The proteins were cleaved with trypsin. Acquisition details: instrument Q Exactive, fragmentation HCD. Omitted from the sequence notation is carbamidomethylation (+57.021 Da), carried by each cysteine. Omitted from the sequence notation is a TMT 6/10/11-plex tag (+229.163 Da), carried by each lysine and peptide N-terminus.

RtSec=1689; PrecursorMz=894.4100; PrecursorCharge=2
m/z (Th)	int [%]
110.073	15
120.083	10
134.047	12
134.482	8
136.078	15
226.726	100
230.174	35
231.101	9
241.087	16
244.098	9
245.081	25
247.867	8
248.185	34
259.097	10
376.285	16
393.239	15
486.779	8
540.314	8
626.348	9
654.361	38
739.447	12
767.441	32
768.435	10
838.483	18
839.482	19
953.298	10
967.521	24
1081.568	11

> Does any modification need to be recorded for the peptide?
No, nothing to report.

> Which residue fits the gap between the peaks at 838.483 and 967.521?
The step is 129.038; glutamate (E) has residue mass 129.043 and matches it.

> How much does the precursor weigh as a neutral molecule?
The expression (m/z − 1.00728) × 2 evaluates to 1786.805 Da.

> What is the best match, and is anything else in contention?
* YFNIAENEGEEED - 0.99

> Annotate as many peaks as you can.
mz,ion
120.083,imm. F
134.047,y1
136.078,imm. Y
230.174,whole tag
231.101,internal-EE-CO
241.087,internal-EE-H2O
244.098,internal-EN
245.081,y2-H2O
259.097,internal-EE
393.239,b1
540.314,b2
654.361,b3
739.447,a4
767.441,b4
768.435,b4 13C
838.483,b5
839.482,b5 13C
967.521,b6
1081.568,b7

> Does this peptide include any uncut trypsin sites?
The peptide contains none.